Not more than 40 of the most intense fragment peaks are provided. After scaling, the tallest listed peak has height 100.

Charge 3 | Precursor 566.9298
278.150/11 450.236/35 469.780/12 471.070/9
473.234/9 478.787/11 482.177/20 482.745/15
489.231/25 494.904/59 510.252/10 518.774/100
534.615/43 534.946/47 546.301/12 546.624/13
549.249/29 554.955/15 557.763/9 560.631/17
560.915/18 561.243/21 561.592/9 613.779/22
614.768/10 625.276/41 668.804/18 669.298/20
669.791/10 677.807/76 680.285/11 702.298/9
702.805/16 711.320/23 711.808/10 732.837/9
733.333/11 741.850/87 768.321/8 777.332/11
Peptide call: SEKQERNFDDATMK, confident
Monoisotopic mass: 1697.7679 Da
Precursor mass error: -0.2 ppm
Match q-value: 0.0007
Neutral mass: 1697.768 Da
Residues the ladder does not order: S1-E2, R6-F8, A11-T12, M13-K14
Annotated peaks: y2 (278.150), y4 (450.236), b4 (473.234), y12+++ (494.904), b8++ (510.252), y9++ (549.249), y10++ (613.779), b10++ (625.276), y11-H2O++ (668.804), y11-NH3++ (669.298), y11++ (677.807), y6 (680.285), b12-NH3++ (702.805), b12++ (711.320), y12-H2O++ (732.837), y12-NH3++ (733.333), y12++ (741.850), b13-NH3++ (768.321)

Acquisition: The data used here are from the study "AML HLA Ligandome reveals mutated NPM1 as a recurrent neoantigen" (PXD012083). Taxon: Homo sapiens. Conditions of this sample: material: peripheral blood mononuclear cells; clinical group: acute myeloid leukemia; extract: HLA-bound peptides (immunoprecipitation). No enzymatic digestion preceded the measurement of these peptides. Peptides were fragmented with CID.